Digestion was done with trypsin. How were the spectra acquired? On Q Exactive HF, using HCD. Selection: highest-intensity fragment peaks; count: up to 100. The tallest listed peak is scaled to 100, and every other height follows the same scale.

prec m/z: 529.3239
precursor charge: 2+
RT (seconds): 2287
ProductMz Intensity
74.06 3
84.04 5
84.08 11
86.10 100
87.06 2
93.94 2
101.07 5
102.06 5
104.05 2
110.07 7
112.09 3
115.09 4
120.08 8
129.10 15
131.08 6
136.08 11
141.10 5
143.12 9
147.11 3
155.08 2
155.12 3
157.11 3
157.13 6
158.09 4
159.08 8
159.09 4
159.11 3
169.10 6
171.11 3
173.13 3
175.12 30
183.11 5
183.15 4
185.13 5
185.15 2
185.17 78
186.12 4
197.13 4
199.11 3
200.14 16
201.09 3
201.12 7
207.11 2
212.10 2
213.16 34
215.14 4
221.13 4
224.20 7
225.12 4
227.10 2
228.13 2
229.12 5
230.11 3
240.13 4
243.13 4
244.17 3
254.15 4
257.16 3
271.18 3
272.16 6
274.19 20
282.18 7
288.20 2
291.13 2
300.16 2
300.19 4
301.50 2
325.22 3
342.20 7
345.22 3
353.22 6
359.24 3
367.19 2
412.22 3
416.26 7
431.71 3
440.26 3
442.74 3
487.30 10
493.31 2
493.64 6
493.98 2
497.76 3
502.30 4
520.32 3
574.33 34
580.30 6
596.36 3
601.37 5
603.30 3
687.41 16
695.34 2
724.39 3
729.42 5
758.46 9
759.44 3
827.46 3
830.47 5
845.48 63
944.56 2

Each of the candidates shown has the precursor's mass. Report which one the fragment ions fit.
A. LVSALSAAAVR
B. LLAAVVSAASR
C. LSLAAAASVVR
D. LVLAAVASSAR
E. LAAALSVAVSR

A, sequence LVSALSAAAVR. Matched ions (b and y): 12 for A, 2 for B, 4 for C, 4 for D and 3 for E.

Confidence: firm
Fragment ions: immonium L/I at 86.10, a2 at 185.17, y9 at 845.48, y6 at 574.33, b2 at 213.16, y1 at 175.12, y2 at 274.19, y7 at 687.41, y5 at 487.30, internal AV-28 at 143.12, y8 at 758.46, internal SA at 159.08, b3-18 at 282.18, internal LS at 201.12, y4 at 416.26, internal SAL at 272.16, internal SA-28 at 131.08, internal AL-28 at 157.13, b4-18 at 353.22, internal LS-18 at 183.11, internal AL at 185.13, internal SAL-18 at 254.15, y1-17 at 158.09, b3 at 300.19, y3 at 345.22, y2-17 at 257.16, immonium R-17 at 112.09, internal AV at 171.11, y1-18 at 157.11, internal SAA at 230.11, internal LS-28 at 173.13, p-18(2+) at 520.32, y10 at 944.56, internal SAA-18 at 212.10